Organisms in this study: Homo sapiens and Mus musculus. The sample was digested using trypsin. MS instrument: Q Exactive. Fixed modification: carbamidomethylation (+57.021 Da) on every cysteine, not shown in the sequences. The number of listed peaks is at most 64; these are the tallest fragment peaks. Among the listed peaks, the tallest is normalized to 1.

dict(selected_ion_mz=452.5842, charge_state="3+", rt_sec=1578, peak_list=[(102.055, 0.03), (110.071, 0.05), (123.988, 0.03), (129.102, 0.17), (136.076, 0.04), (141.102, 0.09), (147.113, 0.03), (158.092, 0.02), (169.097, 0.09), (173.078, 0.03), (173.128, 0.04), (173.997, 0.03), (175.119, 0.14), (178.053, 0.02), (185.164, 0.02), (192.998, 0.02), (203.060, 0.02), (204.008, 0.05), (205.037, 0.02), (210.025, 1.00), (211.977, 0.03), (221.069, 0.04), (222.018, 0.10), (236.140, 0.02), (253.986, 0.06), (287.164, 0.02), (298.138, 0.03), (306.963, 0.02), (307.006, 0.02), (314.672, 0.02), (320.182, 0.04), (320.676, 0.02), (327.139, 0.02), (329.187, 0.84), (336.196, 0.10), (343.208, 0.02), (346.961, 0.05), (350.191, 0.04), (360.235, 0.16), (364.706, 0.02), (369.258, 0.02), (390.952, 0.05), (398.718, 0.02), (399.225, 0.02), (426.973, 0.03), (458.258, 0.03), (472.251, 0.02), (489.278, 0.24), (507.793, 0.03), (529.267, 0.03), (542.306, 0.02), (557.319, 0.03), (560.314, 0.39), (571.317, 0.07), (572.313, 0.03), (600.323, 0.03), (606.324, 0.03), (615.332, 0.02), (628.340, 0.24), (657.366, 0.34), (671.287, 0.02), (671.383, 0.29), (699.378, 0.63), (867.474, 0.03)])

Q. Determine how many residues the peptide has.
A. 13 residues in total.

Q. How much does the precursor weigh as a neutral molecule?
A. Mass (neutral) 1354.731 Da, computed as (m/z − 1.00728) × 3.

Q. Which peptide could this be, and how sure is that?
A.
1. VIRSDGAPAEGKR [0.99]

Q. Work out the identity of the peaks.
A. imm. E 102.055, internal-AP-CO 141.102, y1-NH3 158.092, internal-AP 169.097, y1 175.119, a2 185.164, y4-H2O++ 236.140, internal-PAE 298.138, b6++ 314.672, y6-H2O++ 320.182, y6-NH3++ 320.676, y6++ 329.187, y3-NH3 343.208, b7++ 350.191, y3 360.235, y7++ 364.706, b3 369.258, b8++ 398.718, y4-NH3 472.251, y4 489.278, y5-H2O 542.306, y5 560.314, b5 571.317, b6 628.340, y6 657.366, a7 671.383, b7 699.378, b9 867.474

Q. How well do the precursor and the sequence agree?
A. Theory gives m/z 452.5845; the error is then -0.7 ppm.

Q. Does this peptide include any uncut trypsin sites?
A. 2 missed: after R3 and K12.

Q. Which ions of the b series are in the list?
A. b3, b5, b6, b7, b8 and b9.